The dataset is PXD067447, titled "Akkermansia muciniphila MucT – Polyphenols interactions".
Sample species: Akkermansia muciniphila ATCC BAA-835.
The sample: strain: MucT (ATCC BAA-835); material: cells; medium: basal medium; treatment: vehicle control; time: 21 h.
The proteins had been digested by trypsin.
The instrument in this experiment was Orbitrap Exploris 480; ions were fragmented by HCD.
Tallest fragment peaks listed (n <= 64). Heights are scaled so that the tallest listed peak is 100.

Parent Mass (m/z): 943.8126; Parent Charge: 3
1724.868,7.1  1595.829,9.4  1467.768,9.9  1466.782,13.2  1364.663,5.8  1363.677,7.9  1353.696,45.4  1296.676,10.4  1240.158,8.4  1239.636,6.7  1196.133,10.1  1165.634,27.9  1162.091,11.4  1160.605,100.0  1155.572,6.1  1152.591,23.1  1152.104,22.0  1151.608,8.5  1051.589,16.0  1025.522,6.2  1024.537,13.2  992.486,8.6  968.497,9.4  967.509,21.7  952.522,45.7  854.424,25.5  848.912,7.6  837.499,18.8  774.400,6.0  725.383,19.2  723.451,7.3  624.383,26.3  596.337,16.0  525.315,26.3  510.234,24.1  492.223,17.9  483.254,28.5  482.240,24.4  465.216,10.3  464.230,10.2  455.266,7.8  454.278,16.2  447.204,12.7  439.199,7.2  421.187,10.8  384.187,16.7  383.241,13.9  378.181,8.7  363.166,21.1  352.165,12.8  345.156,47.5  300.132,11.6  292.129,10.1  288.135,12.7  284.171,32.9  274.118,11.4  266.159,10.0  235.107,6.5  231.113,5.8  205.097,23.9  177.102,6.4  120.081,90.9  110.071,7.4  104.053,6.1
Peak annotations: y2 +HK = 284.17; y3 +V = 383.24; y4 +A = 454.28; y5 +A = 525.32; y6 +V = 624.38; y7 +V = 723.45; y8 +N = 837.50; y9 +D = 952.52; y10 +V = 1051.59; y11 +N = 1165.63; y12 +M = 1296.68; y13 +G = 1353.70; y14 +L = 1466.78; y15 +E = 1595.83; y16 +E = 1724.87; y22++ = 1160.61; y23++ +A = 1196.13; y24++ +S = 1239.64; b2 +FG = 205.10; b3 +F = 352.17; b4 +S = 439.20; b5 +A = 510.23; b10 = 992.49; y2-H2O = 266.16; y14-NH3++ = 725.38; y16-NH3++ = 854.42; y19-NH3++ = 1024.54; y22-H2O++ = 1151.61; y22-NH3++ = 1152.10; b4-H2O = 421.19; b5-H2O = 492.22; a2 = 177.10; a5 = 482.24; int(FS) = 235.11; int(GFS-H2O) = 274.12; int(GFS) = 292.13; int(GFSA) = 363.17; int(PGTQ) = 384.19; int(PGTQV) = 483.25; int(PGTQVL) = 596.34; immonium M = 104.05; immonium H = 110.07; immonium F = 120.08
First choice: FGFSAPGTQVLEELGMNVDNVVAAVHK 99%
Formula: C126H197N33O39S
Calculated monoisotopic mass: 2828.4167 Da
Precursor mass error: -0.3 ppm
Matched intensity: 78%
Bond coverage: 20 of 26
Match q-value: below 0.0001